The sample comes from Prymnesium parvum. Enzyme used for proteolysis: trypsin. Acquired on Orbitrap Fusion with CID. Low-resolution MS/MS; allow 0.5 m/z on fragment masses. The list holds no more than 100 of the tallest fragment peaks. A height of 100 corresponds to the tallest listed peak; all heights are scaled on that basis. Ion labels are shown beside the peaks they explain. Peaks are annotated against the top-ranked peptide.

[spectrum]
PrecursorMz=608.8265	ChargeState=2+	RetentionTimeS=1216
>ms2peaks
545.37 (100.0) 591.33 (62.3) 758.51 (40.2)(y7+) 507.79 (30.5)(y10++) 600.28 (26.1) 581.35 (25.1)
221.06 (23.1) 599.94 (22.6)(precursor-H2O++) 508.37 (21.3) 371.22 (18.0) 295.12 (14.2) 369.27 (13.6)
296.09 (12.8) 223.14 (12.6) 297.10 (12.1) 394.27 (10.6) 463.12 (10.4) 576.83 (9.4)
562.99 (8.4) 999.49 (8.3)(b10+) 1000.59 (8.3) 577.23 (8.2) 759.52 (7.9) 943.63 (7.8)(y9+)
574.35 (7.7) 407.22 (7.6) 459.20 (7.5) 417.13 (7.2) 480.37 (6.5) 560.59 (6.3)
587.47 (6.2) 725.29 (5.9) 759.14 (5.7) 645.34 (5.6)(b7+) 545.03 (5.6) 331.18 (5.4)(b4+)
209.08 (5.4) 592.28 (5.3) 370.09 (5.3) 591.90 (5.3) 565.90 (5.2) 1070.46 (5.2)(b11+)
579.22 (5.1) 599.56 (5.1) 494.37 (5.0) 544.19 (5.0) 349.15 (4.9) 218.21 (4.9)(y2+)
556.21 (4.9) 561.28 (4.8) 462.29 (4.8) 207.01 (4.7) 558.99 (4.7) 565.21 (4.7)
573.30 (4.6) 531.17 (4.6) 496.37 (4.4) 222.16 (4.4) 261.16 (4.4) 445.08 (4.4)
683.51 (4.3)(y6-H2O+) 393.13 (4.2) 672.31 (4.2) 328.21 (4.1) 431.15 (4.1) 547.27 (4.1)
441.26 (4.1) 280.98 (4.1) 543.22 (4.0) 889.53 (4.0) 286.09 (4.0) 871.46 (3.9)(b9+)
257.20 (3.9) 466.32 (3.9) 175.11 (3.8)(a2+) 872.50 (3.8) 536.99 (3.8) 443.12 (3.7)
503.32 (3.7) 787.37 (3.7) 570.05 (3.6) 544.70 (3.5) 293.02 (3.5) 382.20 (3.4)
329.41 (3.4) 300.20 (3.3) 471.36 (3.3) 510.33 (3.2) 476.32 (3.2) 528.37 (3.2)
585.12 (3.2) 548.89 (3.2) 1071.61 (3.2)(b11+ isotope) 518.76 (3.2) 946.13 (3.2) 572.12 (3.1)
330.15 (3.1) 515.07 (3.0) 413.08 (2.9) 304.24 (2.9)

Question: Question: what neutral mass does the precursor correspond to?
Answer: It comes to 1215.638 Da, via (m/z − 1.00728) × 2.

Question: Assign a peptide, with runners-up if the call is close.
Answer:
* SDAGKGEIIQAK	0.99